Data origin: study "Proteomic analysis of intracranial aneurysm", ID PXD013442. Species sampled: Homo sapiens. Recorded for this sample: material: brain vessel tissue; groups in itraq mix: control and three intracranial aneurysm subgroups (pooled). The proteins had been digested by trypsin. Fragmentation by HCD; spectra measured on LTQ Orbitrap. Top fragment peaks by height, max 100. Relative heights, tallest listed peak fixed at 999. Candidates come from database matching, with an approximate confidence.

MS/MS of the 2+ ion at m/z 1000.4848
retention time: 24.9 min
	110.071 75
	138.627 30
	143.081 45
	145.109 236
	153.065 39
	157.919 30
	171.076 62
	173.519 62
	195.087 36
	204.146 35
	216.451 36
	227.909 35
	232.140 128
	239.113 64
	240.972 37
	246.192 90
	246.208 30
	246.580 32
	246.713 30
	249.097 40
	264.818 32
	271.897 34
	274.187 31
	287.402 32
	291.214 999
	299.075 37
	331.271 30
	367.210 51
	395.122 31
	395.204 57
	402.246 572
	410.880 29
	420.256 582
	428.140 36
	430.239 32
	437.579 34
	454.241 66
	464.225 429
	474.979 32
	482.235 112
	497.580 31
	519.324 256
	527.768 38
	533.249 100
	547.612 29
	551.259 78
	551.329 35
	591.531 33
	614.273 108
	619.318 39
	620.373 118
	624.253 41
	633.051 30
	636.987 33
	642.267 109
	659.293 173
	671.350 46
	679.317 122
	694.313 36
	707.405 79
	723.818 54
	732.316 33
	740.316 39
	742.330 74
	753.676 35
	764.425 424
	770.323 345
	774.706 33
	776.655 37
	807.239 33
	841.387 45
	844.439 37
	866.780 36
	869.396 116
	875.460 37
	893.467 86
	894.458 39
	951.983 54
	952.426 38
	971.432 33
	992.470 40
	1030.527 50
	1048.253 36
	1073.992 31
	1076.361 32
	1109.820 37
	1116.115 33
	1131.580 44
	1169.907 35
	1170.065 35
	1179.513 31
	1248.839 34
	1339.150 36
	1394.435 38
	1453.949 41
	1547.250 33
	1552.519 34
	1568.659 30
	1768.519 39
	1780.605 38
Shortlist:
  [iTRAQ4plex]-SYSC[Carbamidomethyl]QVTHEGSTVEK[iTRAQ4plex] (99%)
Modified residues: an iTRAQ 4-plex tag on the N-terminus, carbamidomethylation on C4 and an iTRAQ 4-plex tag on K15; Molecular formula: C78[13C]6H134N22[15N]2O30S; Matched intensity: 65%; Bonds covered: 14 of 14; Residues whose order the peaks leave open: none
Fragment assignments:
110.071,imm. H
145.109,tag ion
204.146,a1+
232.140,b1+
239.113,TH internal
274.187,y1-NH3+
291.214,y1+
367.210,a2+
395.204,b2+
402.246,y2-H2O+
420.256,y2+
454.241,a3+
464.225,b3-H2O+
482.235,b3+
519.324,y3+
614.273,a4+
620.373,y4+
624.253,b4-H2O+
642.267,b4+
707.405,y5+
732.316,b12-H2O++
742.330,a5+
764.425,y6+
770.323,b5+
869.396,b6+
875.460,y7-H2O+
893.467,y7+
952.426,b7-H2O+
1030.527,y8+
1131.580,y9+